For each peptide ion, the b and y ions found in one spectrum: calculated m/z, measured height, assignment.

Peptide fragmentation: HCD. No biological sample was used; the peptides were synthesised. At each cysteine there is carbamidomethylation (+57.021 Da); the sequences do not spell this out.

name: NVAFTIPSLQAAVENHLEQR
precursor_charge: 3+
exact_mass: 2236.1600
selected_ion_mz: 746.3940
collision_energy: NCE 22
peaks:
  214.119: 27  # b_2
  285.156: 22  # b_3
  303.178: 1  # y_2
  432.220: 6  # y_3
  432.224: 6  # b_4
  533.272: 3  # b_5
  646.356: 5  # b_6
  796.406: 98  # y_6
  796.413: 98  # y_14(2+)
  852.955: 19  # y_15(2+)
  903.479: 48  # y_16(2+)
  903.481: 48  # b_17(2+)
  925.449: 10  # y_7
  968.002: 2  # b_18(2+)
  977.013: 57  # y_17(2+)
  1012.532: 100  # y_18(2+)
  1024.517: 1  # y_8
  1591.819: 2  # y_14

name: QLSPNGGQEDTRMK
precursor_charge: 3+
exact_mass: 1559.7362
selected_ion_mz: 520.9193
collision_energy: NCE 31
peaks:
  147.113: 39  # y_1
  242.150: 11  # b_2
  268.155: 17  # y_4(2+)
  278.153: 5  # y_2
  329.182: 10  # b_3
  454.219: 6  # y_7(2+)
  511.240: 33  # y_9(2+)
  535.302: 31  # y_4
  568.262: 34  # y_10(2+)
  616.788: 98  # y_11(2+)
  650.329: 25  # y_5
  660.304: 100  # y_12(2+)
  779.372: 31  # y_6
  1021.473: 10  # y_9
  1135.516: 7  # y_10

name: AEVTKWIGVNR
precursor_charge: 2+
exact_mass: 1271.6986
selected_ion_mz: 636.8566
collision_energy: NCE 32
peaks:
  175.119: 12  # y_1
  201.087: 39  # b_2
  289.162: 4  # y_2
  300.155: 14  # b_3
  401.203: 13  # b_4
  436.759: 11  # y_7(2+)
  445.252: 32  # y_4
  487.283: 11  # y_8(2+)
  529.298: 5  # b_5
  536.817: 16  # y_9(2+)
  558.336: 44  # y_5
  601.338: 5  # y_10(2+)
  715.377: 11  # b_6
  744.415: 100  # y_6
  872.510: 33  # y_7
  973.558: 40  # y_8
  1072.626: 15  # y_9

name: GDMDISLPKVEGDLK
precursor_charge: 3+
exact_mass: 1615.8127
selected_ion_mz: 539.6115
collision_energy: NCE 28
peaks:
  147.113: 10  # y_1
  173.056: 18  # b_2
  260.197: 41  # y_2
  304.096: 3  # b_3
  394.729: 1  # y_7(2+)
  419.123: 11  # b_4
  432.245: 5  # y_4
  443.256: 39  # y_8(2+)
  499.798: 11  # y_9(2+)
  532.207: 3  # b_5
  543.314: 47  # y_10(2+)
  561.288: 6  # y_5
  593.295: 1  # b_11(2+)
  599.856: 50  # y_11(2+)
  657.369: 100  # y_12(2+)
  660.356: 9  # y_6
  722.889: 59  # y_13(2+)
  780.403: 1  # y_14(2+)
  788.451: 4  # y_7
  885.504: 47  # y_8
  998.588: 4  # y_9
  1056.539: 1  # b_10
  1085.620: 9  # y_10
  1185.582: 4  # b_11
  1198.704: 1  # y_11

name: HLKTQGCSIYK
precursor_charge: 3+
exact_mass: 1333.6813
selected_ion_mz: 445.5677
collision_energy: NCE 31
peaks:
  147.113: 100  # y_1
  251.150: 43  # b_2
  310.176: 73  # y_2
  364.176: 5  # y_6(2+)
  379.245: 7  # b_3
  413.205: 11  # b_7(2+)
  423.260: 6  # y_3
  456.721: 52  # b_8(2+)
  510.292: 25  # y_4
  513.263: 35  # b_9(2+)
  542.776: 27  # y_9(2+)
  594.795: 8  # b_10(2+)
  599.318: 26  # y_10(2+)
  670.323: 20  # y_5
  727.344: 49  # y_6
  855.403: 7  # y_7
  912.436: 11  # b_8
  956.451: 23  # y_8
  1025.520: 10  # b_9

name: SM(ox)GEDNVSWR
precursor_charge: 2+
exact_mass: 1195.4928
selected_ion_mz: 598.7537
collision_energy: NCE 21
peaks:
  175.119: 10  # y_1
  235.075: 51  # b_2
  292.096: 6  # b_3
  361.198: 11  # y_2
  421.139: 13  # b_4
  448.230: 45  # y_3
  481.720: 1  # y_8(2+)
  536.166: 7  # b_5
  547.299: 9  # y_4
  555.238: 14  # y_9(2+)
  650.209: 3  # b_6
  661.342: 12  # y_5
  749.277: 18  # b_7
  776.369: 22  # y_6
  836.309: 3  # b_8
  905.411: 6  # y_7
  962.433: 100  # y_8
  1022.388: 2  # b_9

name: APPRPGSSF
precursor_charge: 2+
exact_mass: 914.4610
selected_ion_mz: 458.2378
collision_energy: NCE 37
peaks:
  166.086: 8  # y_1
  169.097: 9  # b_2
  253.118: 3  # y_2
  266.150: 1  # b_3
  374.193: 1  # y_7(2+)
  375.698: 1  # b_8(2+)
  397.172: 1  # y_4
  422.251: 1  # b_4
  422.719: 8  # y_8(2+)
  494.225: 10  # y_5
  650.326: 3  # y_6
  663.357: 1  # b_7
  747.378: 100  # y_7
  750.389: 1  # b_8
  844.431: 6  # y_8

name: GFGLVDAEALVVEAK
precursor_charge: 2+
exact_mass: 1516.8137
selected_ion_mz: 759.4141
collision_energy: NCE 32
peaks:
  147.113: 13  # y_1
  205.097: 30  # b_2
  218.150: 19  # y_2
  262.119: 100  # b_3
  375.203: 25  # b_4
  446.261: 38  # y_4
  474.271: 8  # b_5
  545.329: 21  # y_5
  658.413: 14  # y_6
  729.451: 20  # y_7
  858.493: 21  # y_8
  929.530: 30  # y_9
  1044.557: 82  # y_10
  1143.626: 60  # y_11
  1313.731: 7  # y_13

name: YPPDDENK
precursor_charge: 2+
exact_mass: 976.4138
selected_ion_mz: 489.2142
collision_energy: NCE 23
peaks:
  147.113: 1  # y_1
  261.123: 41  # b_2
  261.156: 3  # y_2
  358.176: 1  # b_3
  359.156: 11  # y_6(2+)
  390.198: 1  # y_3
  407.682: 71  # y_7(2+)
  473.203: 1  # b_4
  505.225: 2  # y_4
  588.230: 1  # b_5
  620.252: 1  # y_5
  717.305: 100  # y_6
  814.358: 6  # y_7
  831.316: 1  # b_7

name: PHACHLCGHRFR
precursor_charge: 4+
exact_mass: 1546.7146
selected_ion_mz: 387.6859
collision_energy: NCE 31
peaks:
  175.119: 30  # y_1
  235.119: 46  # b_2
  302.126: 5  # b_5(2+)
  322.187: 10  # y_2
  336.688: 13  # y_5(2+)
  361.519: 27  # y_8(3+)
  414.863: 21  # y_9(3+)
  416.703: 77  # y_6(2+)
  438.542: 25  # y_10(3+)
  466.187: 5  # b_4
  473.245: 100  # y_7(2+)
  484.228: 96  # y_11(3+)
  541.775: 71  # y_8(2+)
  613.775: 11  # b_10(2+)
  621.790: 66  # y_9(2+)
  657.309: 94  # y_10(2+)
  832.399: 4  # y_6

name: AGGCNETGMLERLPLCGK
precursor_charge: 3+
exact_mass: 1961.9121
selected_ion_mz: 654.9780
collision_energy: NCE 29
peaks:
  129.066: 17  # b_2
  147.113: 43  # y_1
  204.134: 15  # y_2
  364.165: 15  # y_3
  543.310: 10  # y_9(2+)
  574.302: 21  # y_5
  608.831: 12  # y_10(2+)
  637.341: 83  # y_11(2+)
  687.865: 100  # y_12(2+)
  752.387: 56  # y_13(2+)
  800.385: 15  # b_15(2+)
  809.408: 96  # y_14(2+)
  889.423: 19  # y_15(2+)
  917.934: 24  # y_16(2+)
  946.445: 23  # y_17(2+)
  972.530: 8  # y_8

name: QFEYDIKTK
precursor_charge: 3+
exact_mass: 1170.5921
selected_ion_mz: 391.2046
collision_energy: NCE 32
peaks:
  147.113: 27  # y_1
  188.631: 3  # y_3(2+)
  245.173: 74  # y_4(2+)
  248.160: 90  # y_2
  276.134: 4  # b_2
  302.687: 14  # y_5(2+)
  376.255: 100  # y_3
  384.219: 16  # y_6(2+)
  405.177: 4  # b_3
  448.740: 1  # y_7(2+)
  462.727: 1  # b_7(2+)
  489.340: 33  # y_4
  513.251: 1  # b_8(2+)
  604.366: 34  # y_5
  767.430: 9  # y_6
  896.472: 2  # y_7

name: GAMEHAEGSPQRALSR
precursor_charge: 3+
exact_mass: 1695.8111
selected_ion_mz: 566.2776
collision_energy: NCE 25
peaks:
  129.066: 2  # b_2
  175.119: 2  # y_1
  260.106: 9  # b_3
  389.149: 7  # b_4
  414.246: 4  # y_7(2+)
  486.273: 33  # y_9(2+)
  526.208: 23  # b_5
  550.794: 35  # y_10(2+)
  586.313: 84  # y_11(2+)
  597.245: 13  # b_6
  654.842: 100  # y_12(2+)
  718.341: 3  # b_14(2+)
  719.363: 47  # y_13(2+)
  726.288: 12  # b_7
  761.857: 4  # b_15(2+)
  784.884: 22  # y_14(2+)